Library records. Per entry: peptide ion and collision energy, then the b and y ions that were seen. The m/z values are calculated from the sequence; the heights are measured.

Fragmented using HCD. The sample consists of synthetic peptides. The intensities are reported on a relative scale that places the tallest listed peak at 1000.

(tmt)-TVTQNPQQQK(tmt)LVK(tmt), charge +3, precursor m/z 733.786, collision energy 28
1) 713.96/1000 = y(8)²⁺
2) 376.28/570 = y(1)
3) 773.44/540 = b(5)
4) 885.54/440 = y(11)²⁺
5) 912.54/390 = b(12)²⁺
6) 770.98/340 = y(9)²⁺
7) 331.22/320 = b(1)
8) 935.07/320 = y(12)²⁺
9) 806.46/310 = b(10)²⁺
10) 863.01/290 = b(11)²⁺
11) 430.29/250 = b(2)
12) 588.43/240 = y(3)
13) 475.34/210 = y(2)
14) 537.38/170 = y(5)²⁺
15) 601.41/160 = y(6)²⁺
16) 659.39/160 = b(4)
17) 473.35/130 = y(4)²⁺
18) 835.01/120 = y(10)²⁺
19) 531.33/90 = b(3)
20) 998.55/90 = b(7)

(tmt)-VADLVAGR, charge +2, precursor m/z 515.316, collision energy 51
1) 515.30/1000 = b(3)
2) 175.12/320 = y(1)
3) 628.39/160 = b(4)
4) 329.24/130 = b(1)
5) 400.28/90 = b(2)
6) 303.18/70 = y(3)
7) 232.14/60 = y(2)
8) 402.25/40 = y(4)
9) 701.39/30 = y(7)
10) 630.36/20 = y(6)
11) 727.46/20 = b(5)

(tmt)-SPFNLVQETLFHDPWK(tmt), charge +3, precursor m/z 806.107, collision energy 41
1) 659.41/1000 = y(3)
2) 675.37/470 = b(4)
3) 788.45/440 = b(5)
4) 376.28/380 = y(1)
5) 887.52/350 = b(6)
6) 317.20/150 = b(1)
7) 562.36/150 = y(2)
8) 774.43/120 = y(4)
9) 561.32/90 = b(3)
10) 1015.58/80 = b(7)
11) 1144.62/70 = b(8)
12) 911.49/60 = y(5)
13) 1245.67/60 = b(9)
14) 1058.56/30 = y(6)
15) 456.25/20 = y(5)²⁺
16) 1358.75/20 = b(10)
17) 330.21/10 = y(3)²⁺
18) 1505.82/10 = b(11)